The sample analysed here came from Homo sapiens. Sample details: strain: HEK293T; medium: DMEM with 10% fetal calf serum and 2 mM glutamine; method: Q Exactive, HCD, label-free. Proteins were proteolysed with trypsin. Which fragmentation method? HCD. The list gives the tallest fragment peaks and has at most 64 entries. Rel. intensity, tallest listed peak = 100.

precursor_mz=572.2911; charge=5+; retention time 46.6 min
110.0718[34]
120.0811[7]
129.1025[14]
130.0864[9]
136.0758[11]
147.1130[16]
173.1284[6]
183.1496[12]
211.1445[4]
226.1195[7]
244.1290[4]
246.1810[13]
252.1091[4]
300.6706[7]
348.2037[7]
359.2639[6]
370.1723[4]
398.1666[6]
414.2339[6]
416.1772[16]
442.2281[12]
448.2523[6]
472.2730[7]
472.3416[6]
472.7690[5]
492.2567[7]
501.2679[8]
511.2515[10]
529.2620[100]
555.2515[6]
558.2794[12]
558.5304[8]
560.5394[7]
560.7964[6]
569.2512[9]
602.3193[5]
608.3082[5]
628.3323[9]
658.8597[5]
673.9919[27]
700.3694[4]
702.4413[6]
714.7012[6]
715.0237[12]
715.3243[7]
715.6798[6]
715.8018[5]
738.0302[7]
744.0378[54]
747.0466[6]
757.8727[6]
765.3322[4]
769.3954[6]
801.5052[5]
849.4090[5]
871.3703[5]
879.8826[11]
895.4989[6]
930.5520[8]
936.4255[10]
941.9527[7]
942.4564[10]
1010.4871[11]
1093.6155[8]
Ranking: {"DKGDLVPLHNAC[+57.0215]SYGHYEVTELLVK": "high, 99%"}
Mods: carbamidomethylation on C12; Monoisotopic mass: 2856.4116 Da; Residues the ladder does not order: D1-K2, G3-D4, P7-L8, N10-A11, S13-H16, T20-L22
Peak assignments:
110.0718	immonium H
129.1025	y1-H2O
130.0864	y1-NH3
136.0758	immonium Y
147.1130	y1
183.1496	internal PL-CO
211.1445	internal PL
226.1195	b2-H2O
244.1290	b2
246.1810	y2
252.1091	internal HN
348.2037	internal PLH
359.2639	y3
398.1666	b4-H2O
414.2339	internal KGDL
416.1772	b4
501.2679	a5
511.2515	b5-H2O
529.2620	b5
628.3323	b6
673.9919	y17^3
702.4413	y6
744.0378	y19^3
769.3954	y13^2
801.5052	y7
849.4090	y14^2
930.5520	y8
941.9527	y16^2
942.4564	y16^2 iso1
1010.4871	y17^2
1093.6155	y9